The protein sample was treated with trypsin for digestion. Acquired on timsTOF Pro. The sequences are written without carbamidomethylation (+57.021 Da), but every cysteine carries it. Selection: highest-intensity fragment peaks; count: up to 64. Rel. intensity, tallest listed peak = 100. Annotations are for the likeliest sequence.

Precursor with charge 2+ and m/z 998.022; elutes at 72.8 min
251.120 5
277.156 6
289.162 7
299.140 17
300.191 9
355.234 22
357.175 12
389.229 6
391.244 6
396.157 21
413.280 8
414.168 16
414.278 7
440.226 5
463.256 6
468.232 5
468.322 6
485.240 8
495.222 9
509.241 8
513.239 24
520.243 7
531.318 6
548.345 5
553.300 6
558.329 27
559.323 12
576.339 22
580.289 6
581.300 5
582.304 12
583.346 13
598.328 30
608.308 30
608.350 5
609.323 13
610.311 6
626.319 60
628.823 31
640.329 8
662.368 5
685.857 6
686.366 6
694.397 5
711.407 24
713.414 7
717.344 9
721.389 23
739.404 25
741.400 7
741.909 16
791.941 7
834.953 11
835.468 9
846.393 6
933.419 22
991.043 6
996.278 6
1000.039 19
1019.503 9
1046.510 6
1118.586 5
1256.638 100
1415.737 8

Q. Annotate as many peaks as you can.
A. 289.162 = y2; 580.289 = y4; 717.344 = y5; 846.393 = y6; 933.419 = y7; 1046.510 = y8; 1256.638 = y10; 628.823 = y10++; 741.909 = y12++; 834.953 = y14++; 414.168 = b3; 513.239 = b4; 626.319 = b5; 739.404 = b6; 396.157 = b3-H2O; 495.222 = b4-H2O; 608.308 = b5-H2O; 721.389 = b6-H2O; 299.140 = a2; 485.240 = a4; 598.328 = a5; 711.407 = a6; 300.191 = internal SVL; 463.256 = internal YSVL

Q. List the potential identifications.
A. YYSVLLPILSEHQYNR
Probability correct: 99%

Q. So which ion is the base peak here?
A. It is y10 at m/z 1256.638: the last 10 residues (PILSEHQYNR), charge 1+.